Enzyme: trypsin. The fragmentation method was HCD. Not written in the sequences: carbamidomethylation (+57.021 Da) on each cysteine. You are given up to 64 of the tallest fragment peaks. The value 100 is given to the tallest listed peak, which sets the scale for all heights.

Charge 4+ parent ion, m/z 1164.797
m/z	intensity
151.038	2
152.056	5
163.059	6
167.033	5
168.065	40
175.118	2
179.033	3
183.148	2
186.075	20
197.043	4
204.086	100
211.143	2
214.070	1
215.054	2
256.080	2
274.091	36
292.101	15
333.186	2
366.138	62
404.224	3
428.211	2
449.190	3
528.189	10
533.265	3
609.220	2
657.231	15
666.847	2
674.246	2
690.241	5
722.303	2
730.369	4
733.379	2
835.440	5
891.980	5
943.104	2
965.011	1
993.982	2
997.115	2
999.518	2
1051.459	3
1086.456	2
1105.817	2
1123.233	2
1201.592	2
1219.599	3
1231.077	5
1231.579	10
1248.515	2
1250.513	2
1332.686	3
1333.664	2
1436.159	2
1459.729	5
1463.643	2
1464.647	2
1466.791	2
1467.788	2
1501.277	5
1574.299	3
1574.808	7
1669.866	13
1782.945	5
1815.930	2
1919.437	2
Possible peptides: no confident match
Neutral mass: 4655.159 Da